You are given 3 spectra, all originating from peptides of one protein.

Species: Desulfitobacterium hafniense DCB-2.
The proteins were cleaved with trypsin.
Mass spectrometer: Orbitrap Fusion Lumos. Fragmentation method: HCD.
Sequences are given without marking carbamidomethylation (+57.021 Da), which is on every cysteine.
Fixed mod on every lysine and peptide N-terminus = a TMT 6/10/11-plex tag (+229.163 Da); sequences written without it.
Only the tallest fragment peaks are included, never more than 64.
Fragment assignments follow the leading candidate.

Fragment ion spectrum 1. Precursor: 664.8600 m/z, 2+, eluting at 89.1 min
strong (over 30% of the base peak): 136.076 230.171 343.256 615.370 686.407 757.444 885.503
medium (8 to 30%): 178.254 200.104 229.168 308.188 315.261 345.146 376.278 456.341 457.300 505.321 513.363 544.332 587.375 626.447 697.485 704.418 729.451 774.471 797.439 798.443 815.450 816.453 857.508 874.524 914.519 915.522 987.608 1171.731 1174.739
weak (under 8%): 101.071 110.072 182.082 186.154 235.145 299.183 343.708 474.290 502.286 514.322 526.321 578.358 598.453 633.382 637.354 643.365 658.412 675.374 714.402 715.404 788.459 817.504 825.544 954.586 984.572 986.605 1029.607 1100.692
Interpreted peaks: 182.082 y1 +Y; 345.146 y2 +Y; 343.256 b1 +L; 457.300 b2 +N; 544.332 b3 +S; 615.370 b4 +A; 686.407 b5 +A; 757.444 b6 +A; 885.503 b7 +Q; 984.572 b8 +V; 526.321 b3-18; 315.261 a1; 587.375 a4; 658.412 a5; 729.451 a6; 857.508 a7; 200.104 int. AQ; 101.071 imm(Q); 136.076 imm(Y); 230.171 tag ion
Match: LNSAAAQVYY
Assignment confidence: secure

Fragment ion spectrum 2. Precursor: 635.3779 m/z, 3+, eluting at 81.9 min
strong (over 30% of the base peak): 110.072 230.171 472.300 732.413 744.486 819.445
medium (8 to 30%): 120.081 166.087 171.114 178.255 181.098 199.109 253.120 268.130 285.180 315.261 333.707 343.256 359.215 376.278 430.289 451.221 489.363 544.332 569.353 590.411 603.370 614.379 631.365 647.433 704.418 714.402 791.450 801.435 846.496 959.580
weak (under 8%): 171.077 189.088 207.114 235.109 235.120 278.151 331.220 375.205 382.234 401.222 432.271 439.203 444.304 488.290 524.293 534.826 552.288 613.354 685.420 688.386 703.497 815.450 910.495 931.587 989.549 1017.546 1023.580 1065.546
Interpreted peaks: 376.278 y1 +K; 489.363 y2 +L; 590.411 y3 +T; 647.433 y4 +G; 744.486 y5 +P; 359.215 b1 +E; 472.300 b2 +L; 569.353 b3 +P; 910.495 b6 +PPM[+15.9949]; 1023.580 b7 +L; 432.271 y6-18(2+); 846.496 b6-64; 959.580 b7-64; 331.220 a1; 444.304 a2; 439.203 int. PPPM[+15.9949]; 552.288 int. PPPM[+15.9949]L; 110.072 imm(H); 230.171 tag ion
Match: ELPPPM[+15.9949]LHPGTLK
Assignment confidence: probable

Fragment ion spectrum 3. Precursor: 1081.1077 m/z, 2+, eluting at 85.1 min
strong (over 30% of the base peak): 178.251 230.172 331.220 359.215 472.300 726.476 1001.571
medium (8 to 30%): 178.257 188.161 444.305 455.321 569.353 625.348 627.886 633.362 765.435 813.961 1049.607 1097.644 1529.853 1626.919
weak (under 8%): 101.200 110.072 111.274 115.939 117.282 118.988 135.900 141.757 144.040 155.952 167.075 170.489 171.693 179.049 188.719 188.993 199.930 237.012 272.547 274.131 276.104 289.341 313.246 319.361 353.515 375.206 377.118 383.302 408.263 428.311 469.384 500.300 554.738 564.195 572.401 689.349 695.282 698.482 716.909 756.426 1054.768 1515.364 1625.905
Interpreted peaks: 179.049 y1 +C; 276.104 y2 +P; 633.362 y3 +K; 1001.571 y7; 359.215 b1 +E; 472.300 b2 +L; 569.353 b3 +P; 1625.905 y13-64; 331.220 a1; 444.305 a2; 455.321 int. KP; 572.401 int. TLK; 689.349 int. PPPM[+15.9949]LH; 726.476 int. PGTLK; 110.072 imm(H); 230.172 tag ion
Match: ELPPPM[+15.9949]LHPGTLKPC
Assignment confidence: probable

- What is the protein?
  tryptophan synthase (Dhaf_0861, B8FX38).

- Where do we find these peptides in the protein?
  ELPPPMLHPGTLK (28-40), ELPPPMLHPGTLKPC (28-42), LNSAAAQVYY (116-125).

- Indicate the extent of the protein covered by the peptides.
  The peptides include 25 of the 455 residues of the protein (5%).